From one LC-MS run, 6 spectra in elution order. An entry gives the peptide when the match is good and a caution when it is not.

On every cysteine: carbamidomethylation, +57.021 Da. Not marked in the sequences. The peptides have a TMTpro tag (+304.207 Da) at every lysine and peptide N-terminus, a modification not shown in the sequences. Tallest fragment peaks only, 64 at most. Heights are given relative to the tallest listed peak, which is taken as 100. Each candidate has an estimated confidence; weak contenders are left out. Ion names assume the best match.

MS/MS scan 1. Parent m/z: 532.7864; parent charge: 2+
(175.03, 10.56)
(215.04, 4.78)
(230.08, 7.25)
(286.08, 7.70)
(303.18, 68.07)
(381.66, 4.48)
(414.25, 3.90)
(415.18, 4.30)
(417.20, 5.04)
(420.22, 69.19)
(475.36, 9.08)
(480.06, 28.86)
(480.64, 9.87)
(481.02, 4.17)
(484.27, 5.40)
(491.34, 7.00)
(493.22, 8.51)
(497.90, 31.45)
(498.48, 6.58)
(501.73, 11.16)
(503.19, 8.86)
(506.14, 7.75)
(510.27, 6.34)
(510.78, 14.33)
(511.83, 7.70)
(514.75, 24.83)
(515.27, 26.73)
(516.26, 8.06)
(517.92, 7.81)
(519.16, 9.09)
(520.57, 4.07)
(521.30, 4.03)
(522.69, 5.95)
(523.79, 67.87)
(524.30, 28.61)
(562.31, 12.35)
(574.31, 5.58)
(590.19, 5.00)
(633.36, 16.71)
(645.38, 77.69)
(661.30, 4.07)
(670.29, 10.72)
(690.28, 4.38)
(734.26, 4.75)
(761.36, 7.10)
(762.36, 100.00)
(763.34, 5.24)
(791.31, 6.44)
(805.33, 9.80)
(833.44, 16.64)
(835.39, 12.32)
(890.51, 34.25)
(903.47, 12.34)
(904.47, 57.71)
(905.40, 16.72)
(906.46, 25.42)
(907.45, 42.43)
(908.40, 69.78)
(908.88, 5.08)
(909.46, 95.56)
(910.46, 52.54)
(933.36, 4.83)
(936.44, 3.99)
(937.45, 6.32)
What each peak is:
| m/z | ion |
|---|---|
| 175.03 | y1 +R |
| 303.18 | y3 +AG |
| 503.19 | y5 +AE |
| 574.31 | y6 +A |
| 645.38 | y7 +A |
| 420.22 | b1 +D |
| 491.34 | b2 +A |
| 562.31 | b3 +A |
| 633.36 | b4 +A |
| 762.36 | b5 +E |
| 833.44 | b6 +A |
| 890.51 | b7 +G |
| 215.04 | y2-NH3 |
| 286.08 | y3-NH3 |
| 414.25 | y4-H2O |
| 415.18 | y4-NH3 |
| 523.79 | precursor-H2O(2+) |
| 763.34 | b5+i |
Suggested sequence: DAAAEAGR 0.98

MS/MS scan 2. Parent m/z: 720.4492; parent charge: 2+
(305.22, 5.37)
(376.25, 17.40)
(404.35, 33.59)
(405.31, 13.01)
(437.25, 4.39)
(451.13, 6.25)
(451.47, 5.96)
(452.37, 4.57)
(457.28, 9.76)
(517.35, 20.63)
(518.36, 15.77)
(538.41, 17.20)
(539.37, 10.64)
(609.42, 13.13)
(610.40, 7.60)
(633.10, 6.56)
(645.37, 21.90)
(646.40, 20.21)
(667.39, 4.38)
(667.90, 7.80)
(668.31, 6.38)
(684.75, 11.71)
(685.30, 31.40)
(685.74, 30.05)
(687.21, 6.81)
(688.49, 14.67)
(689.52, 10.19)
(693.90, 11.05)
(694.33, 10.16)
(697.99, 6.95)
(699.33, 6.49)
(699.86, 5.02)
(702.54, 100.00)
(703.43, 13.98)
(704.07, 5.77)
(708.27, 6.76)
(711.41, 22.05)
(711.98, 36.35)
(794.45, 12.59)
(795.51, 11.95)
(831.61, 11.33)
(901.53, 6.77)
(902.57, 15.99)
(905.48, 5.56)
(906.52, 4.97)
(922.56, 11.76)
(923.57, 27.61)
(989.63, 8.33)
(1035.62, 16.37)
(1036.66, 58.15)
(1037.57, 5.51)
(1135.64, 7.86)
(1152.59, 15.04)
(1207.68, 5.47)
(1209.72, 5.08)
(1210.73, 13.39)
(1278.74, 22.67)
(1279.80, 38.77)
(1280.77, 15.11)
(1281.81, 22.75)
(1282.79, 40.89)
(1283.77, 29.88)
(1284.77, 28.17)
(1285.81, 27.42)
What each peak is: nothing assigned
Suggested sequence: no peptide assigned

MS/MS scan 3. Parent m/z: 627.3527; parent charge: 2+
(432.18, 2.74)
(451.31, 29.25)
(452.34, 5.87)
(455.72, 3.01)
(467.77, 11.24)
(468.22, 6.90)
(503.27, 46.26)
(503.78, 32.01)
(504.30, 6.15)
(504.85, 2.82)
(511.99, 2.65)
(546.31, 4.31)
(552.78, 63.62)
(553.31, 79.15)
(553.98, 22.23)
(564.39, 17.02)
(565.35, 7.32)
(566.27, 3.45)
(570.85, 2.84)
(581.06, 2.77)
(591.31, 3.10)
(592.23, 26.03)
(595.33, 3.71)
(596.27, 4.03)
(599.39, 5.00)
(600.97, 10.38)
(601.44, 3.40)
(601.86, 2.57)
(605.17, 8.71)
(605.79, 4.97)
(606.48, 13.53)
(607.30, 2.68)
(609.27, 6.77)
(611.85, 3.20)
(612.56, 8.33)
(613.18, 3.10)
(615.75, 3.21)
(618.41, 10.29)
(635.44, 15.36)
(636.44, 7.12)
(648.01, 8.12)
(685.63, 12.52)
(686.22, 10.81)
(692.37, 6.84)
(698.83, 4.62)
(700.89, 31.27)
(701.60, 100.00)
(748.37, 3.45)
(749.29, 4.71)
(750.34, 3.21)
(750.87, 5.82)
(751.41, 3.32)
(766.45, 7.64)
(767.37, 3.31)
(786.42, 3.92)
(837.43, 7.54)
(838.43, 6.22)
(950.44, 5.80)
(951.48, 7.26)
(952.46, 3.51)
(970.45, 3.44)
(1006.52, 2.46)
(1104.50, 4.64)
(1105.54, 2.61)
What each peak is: nothing assigned
Suggested sequence: unknown

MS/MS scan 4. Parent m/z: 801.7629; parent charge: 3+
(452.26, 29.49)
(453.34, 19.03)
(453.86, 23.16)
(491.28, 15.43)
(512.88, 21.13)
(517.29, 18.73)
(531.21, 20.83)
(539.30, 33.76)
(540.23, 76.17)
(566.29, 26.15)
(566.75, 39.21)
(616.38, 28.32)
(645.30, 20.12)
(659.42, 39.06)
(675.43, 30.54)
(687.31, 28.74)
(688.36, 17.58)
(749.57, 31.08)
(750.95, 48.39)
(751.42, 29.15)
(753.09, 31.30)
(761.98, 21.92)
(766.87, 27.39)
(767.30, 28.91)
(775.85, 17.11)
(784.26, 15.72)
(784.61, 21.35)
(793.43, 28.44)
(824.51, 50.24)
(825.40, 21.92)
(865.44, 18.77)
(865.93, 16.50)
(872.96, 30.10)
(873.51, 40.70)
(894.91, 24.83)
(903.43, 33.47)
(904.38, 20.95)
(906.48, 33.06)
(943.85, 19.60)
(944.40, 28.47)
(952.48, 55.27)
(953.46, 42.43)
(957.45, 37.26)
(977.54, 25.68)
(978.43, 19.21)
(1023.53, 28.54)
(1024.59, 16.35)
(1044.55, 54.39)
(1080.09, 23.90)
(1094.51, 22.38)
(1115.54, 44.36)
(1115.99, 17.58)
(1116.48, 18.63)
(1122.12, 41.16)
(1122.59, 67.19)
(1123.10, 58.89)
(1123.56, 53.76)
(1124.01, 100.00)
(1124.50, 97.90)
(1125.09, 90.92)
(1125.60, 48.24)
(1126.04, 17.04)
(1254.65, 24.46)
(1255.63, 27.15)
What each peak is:
| m/z | ion |
|---|---|
| 659.42 | y7 |
| 903.43 | y9 +ED |
| 1115.54 | y11 +PD |
| 957.45 | y19(2+) |
| 491.28 | b1 +W |
| 675.43 | b3 +AL |
| 750.95 | b11(2+) |
| 872.96 | b13(2+) +ED |
| 1044.55 | b17(2+) |
| 904.38 | y9+i |
Suggested sequence: WALPGGFVRPDEDLSAAAAR 0.60

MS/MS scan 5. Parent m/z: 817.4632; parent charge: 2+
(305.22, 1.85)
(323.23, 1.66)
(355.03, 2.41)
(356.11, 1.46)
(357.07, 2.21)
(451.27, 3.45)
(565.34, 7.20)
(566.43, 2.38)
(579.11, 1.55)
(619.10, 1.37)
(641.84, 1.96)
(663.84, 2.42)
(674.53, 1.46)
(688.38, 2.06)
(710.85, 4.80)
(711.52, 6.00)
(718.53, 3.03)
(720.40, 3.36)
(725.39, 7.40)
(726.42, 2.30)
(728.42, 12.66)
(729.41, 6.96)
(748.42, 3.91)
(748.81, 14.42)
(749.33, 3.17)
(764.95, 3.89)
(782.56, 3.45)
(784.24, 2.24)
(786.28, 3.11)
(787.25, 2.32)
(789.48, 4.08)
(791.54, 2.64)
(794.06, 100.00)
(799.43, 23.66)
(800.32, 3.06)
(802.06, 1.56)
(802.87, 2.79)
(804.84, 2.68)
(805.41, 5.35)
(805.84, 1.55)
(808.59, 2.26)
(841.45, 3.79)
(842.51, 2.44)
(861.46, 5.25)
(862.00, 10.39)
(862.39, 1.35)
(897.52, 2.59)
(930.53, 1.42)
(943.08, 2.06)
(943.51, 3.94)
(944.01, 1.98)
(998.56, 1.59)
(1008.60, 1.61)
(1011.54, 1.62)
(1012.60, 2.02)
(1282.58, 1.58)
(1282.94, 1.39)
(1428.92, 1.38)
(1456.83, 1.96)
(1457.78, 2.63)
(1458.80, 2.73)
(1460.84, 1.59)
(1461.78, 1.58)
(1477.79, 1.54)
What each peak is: nothing assigned
Suggested sequence: no reliable match

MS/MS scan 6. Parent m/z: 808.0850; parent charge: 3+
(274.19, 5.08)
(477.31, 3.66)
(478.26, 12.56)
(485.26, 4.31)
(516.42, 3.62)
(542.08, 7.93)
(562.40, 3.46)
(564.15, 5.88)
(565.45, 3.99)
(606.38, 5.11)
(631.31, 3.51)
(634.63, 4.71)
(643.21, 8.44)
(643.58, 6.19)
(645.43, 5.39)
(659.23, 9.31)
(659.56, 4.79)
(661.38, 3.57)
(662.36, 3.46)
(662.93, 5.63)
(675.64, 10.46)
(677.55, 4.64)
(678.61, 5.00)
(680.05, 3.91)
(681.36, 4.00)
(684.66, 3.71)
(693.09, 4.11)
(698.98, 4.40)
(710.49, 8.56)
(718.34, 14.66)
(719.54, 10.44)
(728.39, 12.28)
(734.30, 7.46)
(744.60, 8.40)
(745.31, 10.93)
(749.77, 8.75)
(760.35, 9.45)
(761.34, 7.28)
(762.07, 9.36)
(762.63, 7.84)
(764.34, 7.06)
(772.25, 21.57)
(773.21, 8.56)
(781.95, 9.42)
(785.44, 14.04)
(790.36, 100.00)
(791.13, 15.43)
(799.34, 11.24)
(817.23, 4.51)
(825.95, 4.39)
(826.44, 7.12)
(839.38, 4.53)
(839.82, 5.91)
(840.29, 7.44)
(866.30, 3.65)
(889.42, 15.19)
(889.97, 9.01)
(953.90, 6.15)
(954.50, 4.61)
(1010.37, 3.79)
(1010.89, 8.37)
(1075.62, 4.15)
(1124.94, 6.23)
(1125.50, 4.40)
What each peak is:
| m/z | ion |
|---|---|
| 718.34 | y11(2+) |
| 477.31 | b2 +DG |
| 760.35 | b5 +GEP |
| 954.50 | b15(2+) |
| 799.34 | b6-H2O |
Suggested sequence: DGGEPGGNIRQVFLYNPER 0.65

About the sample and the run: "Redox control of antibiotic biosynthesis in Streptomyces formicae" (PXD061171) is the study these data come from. Sample species: Streptomyces formicae. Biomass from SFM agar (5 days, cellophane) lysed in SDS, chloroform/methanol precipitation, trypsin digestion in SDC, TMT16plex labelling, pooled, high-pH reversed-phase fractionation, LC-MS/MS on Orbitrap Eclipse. Experimental condition: material: whole-cell biomass; medium: SFM agar; time: 5 days growth. enzyme=trypsin. How were the spectra acquired? On Orbitrap Eclipse, using CID. The fragment scans are low resolution (about ±0.5 m/z).